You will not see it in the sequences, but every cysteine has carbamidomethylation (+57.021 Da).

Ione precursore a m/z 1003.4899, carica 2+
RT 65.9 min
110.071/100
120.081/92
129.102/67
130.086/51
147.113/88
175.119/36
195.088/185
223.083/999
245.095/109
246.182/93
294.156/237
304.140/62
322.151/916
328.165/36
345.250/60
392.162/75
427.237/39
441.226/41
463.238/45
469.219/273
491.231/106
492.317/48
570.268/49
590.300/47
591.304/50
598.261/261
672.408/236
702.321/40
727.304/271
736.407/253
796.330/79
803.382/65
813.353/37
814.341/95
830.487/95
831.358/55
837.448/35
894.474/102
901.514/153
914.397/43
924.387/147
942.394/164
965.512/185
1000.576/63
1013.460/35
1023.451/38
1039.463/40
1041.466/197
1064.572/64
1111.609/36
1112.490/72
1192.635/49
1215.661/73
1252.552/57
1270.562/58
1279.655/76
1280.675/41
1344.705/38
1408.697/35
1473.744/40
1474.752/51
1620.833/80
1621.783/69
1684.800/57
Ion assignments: 147.113 y1, 246.182 y2, 345.250 y3, 492.317 y4, 736.407 y6, 837.448 y7, 894.474 y8, 965.512 y9, 1064.572 y10, 1192.635 y11, 1279.655 y12, 1408.697 y13, 1684.800 y15, 223.083 b2, 322.151 b3, 469.219 b4, 598.261 b5, 727.304 b6, 814.341 b7, 942.394 b8, 1041.466 b9, 1112.490 b10, 1270.562 b12, 831.358 b15++, 129.102 y1-H2O, 130.086 y1-NH3, 672.408 y6-CH4SO, 901.514 y9-CH4SO, 1000.576 y10-CH4SO, 1620.833 y15-CH4SO, 304.140 b3-H2O, 796.330 b7-H2O, 924.387 b8-H2O, 1023.451 b9-H2O, 1252.552 b12-H2O, 195.088 a2, 294.156 a3, 441.226 a4, 570.268 a5, 914.397 a8, 1013.460 a9, 245.095 internal PM(ox), 392.162 internal PM(ox)F, 491.231 internal PM(ox)FV, 590.300 internal PM(ox)FVV, 110.071 imm(H), 120.081 imm(F)
Proposed peptide: (fo)-GHVFEESQVAGTPM(ox)FVVK - probable
Monoisotopic mass: 2004.9615 Da
Precursor mass error: +1.9 ppm
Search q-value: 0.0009
Protein: Elongation factor 2 (EEF2, P13639)
Location: 768-785
Taxon: Homo sapiens
Order not fixed by the main ion series: G1-H2, P13-M14

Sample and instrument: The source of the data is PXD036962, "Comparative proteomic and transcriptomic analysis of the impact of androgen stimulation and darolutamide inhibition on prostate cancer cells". Sample: Homo sapiens. Sample conditions: strain: VCaP; material: prostate cancer cell line. The proteins underwent trypsin digestion. MS/MS on Q Exactive Plus, fragmentation by HCD.